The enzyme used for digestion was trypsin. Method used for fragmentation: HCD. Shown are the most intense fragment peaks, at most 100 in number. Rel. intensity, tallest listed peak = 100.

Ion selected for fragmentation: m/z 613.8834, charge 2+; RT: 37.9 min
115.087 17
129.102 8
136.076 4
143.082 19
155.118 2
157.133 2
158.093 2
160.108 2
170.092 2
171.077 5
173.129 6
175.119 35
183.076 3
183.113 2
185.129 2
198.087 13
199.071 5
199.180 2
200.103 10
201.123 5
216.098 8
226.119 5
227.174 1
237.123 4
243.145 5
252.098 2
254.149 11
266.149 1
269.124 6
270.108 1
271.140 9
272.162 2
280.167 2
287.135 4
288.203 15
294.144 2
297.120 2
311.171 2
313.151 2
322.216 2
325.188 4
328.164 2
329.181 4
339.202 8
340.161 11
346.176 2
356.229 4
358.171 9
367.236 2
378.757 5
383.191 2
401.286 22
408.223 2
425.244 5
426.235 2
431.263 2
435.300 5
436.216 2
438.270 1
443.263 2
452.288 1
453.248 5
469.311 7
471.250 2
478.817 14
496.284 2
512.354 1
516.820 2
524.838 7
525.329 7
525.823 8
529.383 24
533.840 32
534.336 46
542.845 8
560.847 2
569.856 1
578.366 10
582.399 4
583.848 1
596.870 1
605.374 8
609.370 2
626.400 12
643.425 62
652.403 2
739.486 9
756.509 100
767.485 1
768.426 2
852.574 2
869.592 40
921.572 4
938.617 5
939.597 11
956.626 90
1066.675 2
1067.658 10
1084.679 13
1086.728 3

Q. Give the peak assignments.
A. y1 +R 175.119, y2 +I 288.203, y3 +L 401.286, y4 +K 529.383, y5 +N 643.425, y5^2 322.216, y6 +L 756.509, y6^2 378.757, y7 +L 869.592, y7^2 435.300, y8 +S 956.626, y8^2 478.817, y9 +Q 1084.679, y9^2 542.845, y10^2 +A 578.366, b2 +AA 143.082, b3 +Q 271.140, b4 +S 358.171, y1-NH3 158.093, y4-NH3 512.354, y5-NH3 626.400, y6-NH3 739.486, y7-NH3 852.574, y8-H2O 938.617, y8-NH3 939.597, y9-H2O 1066.675, y9-NH3 1067.658, y9-H2O^2 533.840, y9-NH3^2 534.336, y10-NH3^2 569.856, b4-H2O 340.161, b5-H2O 453.248, a2 115.087, a3 243.145, prec-NH3^2 605.374, SL-CO internal 173.129, SL-H2O internal 183.113, QS-H2O internal 198.087, LL-CO internal 199.180, AQ internal 200.103, SL internal 201.123, QS internal 216.098, LL internal 227.174, AQS-H2O internal 269.124, AQS internal 287.135, QSL-H2O internal 311.171, QSL internal 329.181, LNK internal 356.229, LLNK internal 469.311

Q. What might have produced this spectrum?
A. AAQSLLNKLIR (prob. 0.99)

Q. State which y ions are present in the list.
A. y1, y2, y3, y4, y5, y6, y7, y8, y9 and y10.

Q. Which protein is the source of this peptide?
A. ATP-dependent RNA helicase DDX19A (DDX19A, Q9NUU7), residues 56 to 66; it is shared, with other genes numbering 1.